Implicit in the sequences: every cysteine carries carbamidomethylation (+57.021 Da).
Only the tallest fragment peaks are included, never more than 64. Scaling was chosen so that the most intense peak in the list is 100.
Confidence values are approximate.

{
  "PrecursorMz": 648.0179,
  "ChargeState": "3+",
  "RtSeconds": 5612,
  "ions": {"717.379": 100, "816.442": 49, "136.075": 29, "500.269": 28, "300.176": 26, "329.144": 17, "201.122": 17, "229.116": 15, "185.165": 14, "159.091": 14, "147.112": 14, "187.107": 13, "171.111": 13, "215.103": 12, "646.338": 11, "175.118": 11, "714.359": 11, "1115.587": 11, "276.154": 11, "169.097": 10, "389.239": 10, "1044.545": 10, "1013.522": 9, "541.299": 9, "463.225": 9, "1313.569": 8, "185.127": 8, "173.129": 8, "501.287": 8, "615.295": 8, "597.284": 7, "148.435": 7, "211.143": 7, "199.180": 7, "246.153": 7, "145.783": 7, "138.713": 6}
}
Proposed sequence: VDLDASLLADLVAEQLEK
Confidence in the match: almost certain, 99%
PTMs: none; Elemental formula: C85H144N20O31; Calculated monoisotopic mass: 1941.0306 Da; Precursor error: +0.6 ppm; Cleavages seen: 11 of 17; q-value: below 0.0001; Source protein: Small ribosomal subunit protein uS3c (rps3, A0T0I5); Location: 113-130; Protein's organism: Phaeodactylum tricornutum; Residues the ladder does not order: V1-D2, L3-L7, E14-Q15
Fragment ions: y1 147.11, y2 276.15, y3 389.24, y5 646.34, y6 717.38, y7 816.44, y9 1044.55, y10 1115.59, b2 215.10, b7 714.36, b10 1013.52, y4-NH3 500.27, a2 187.11, internal-VA 171.11, internal-SL-CO 173.13, internal-LA 185.13, internal-SL 201.12, internal-DL 229.12, internal-AEQ 329.14

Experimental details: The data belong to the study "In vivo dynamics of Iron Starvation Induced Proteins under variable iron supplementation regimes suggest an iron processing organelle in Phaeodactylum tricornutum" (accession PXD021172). The sample originates from Phaeodactylum tricornutum. Sample conditions: material: cells. The digesting enzyme was trypsin. Acquisition was done on Q Exactive Plus.